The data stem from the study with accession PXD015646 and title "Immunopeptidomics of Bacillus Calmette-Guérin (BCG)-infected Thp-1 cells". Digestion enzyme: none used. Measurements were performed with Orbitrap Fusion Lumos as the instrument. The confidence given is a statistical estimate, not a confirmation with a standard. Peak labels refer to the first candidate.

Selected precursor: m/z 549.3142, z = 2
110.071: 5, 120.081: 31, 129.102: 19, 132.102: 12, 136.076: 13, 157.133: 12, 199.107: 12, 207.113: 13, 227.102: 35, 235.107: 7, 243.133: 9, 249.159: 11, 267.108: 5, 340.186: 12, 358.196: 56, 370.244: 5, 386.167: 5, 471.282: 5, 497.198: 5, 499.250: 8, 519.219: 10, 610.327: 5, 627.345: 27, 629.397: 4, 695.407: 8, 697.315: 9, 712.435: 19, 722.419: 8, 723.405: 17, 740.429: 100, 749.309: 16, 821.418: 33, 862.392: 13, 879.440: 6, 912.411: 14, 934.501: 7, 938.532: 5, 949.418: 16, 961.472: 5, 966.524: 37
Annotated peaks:
132.10 y(1)
199.11 internal-PE-28
227.10 internal-PE
243.13 y(2)-18
340.19 y(3)-18
358.20 y(3)
370.24 b(3)
386.17 internal-QEQ
471.28 y(4)
499.25 internal-LQEQ
627.35 b(5)
712.44 a(6)
722.42 b(6)-18
723.41 b(6)-17
740.43 b(6)
938.53 a(8)
966.52 b(8)
Proposed peptide: KLQEQLPEL
Estimated confidence: 99%
Could also be: none
Modified residues: none
Theoretical neutral mass: 1096.6128 Da
Backbone bonds with an ion: 4 of 8
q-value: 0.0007
Neutral mass: 1096.614 Da
Order not fixed by the main ion series: K1-Q3, E4-Q5, P7-E8